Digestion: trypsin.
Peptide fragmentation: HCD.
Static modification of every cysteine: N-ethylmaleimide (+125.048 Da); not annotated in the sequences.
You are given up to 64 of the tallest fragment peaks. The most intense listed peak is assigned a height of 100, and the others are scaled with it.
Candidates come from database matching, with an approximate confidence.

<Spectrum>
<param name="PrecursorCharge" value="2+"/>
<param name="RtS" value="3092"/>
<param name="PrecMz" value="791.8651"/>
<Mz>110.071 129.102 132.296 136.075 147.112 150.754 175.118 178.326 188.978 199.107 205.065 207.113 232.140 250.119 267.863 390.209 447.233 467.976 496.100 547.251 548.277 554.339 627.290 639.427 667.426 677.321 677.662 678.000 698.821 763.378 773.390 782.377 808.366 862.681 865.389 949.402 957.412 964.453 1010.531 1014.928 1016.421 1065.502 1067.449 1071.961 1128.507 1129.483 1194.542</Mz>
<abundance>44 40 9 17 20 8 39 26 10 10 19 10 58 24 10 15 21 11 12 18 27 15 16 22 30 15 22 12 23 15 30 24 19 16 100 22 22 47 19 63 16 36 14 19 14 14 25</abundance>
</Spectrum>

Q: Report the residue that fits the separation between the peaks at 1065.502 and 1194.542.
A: The distance between the peaks is 129.040, which fits the residue mass of glutamate (E), 129.043.

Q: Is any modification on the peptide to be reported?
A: Yes, the following: oxidation on M4.

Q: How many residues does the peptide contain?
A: Residues: 14.

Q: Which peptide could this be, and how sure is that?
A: {"LAGM(+15.99)ETVGMDQWTK": "99%"}

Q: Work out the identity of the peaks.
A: 129.102 [y1-H2O], 147.112 [y1], 677.321 [y5], 808.366 [y6], 865.389 [y7], 964.453 [y8], 1065.502 [y9], 1194.542 [y10]

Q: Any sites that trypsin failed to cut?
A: None.

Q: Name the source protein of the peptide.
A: Methylthioribulose-1-phosphate dehydratase (MDE1, A0A061AKI3, Rhodotorula toruloides), residues 229 to 242.

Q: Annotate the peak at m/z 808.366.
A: That's y6 at m/z 808.366, in other words the last 6 residues (MDQWTK), charge 1+.